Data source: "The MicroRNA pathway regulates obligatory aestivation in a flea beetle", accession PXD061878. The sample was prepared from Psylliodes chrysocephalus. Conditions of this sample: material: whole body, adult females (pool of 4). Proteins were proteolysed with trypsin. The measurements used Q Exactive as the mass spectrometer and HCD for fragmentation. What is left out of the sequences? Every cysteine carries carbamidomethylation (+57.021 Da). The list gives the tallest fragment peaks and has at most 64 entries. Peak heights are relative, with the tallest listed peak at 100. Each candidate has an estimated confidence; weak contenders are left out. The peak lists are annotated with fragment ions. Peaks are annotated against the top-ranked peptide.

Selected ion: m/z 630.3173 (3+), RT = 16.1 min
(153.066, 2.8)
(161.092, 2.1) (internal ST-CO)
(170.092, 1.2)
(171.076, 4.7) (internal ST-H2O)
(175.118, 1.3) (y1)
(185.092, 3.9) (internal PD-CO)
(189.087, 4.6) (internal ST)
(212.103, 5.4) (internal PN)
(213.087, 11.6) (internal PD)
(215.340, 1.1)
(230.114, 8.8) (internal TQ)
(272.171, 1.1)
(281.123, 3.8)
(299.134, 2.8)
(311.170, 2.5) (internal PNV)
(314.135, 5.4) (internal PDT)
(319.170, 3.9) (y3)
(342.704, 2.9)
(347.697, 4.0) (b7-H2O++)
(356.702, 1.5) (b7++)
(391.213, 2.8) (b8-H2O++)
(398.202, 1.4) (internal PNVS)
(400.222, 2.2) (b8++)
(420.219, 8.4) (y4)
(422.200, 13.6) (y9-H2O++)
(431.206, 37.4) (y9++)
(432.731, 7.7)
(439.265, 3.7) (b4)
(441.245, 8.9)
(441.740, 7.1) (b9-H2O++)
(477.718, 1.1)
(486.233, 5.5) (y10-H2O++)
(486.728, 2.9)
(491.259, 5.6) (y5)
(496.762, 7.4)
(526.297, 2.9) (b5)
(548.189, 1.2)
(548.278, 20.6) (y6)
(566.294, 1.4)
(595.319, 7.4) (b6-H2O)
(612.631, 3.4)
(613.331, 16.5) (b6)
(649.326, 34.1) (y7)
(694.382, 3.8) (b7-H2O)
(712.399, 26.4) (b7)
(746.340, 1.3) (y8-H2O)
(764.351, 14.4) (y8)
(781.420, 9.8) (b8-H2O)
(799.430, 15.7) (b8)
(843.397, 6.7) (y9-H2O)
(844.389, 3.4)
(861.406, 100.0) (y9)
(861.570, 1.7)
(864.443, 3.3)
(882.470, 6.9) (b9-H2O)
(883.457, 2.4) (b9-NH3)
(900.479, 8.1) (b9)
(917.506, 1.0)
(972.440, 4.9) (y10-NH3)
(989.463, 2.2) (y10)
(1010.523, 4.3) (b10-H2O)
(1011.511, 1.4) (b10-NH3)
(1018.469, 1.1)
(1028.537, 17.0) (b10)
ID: KPNVSSVSTQPDTGATSGR
ID confidence: very strong, 99%
Mods: none | Chemical formula: C76H129N25O31 | Share of listed intensity explained: 88% | Cleavages seen: 14 of 18 | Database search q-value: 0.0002 | Protein: PDZ and LIM domain protein Zasp (PSYICH_LOCUS8488, A0A9P0CZ39) | Precursor neutral mass: 1887.930 Da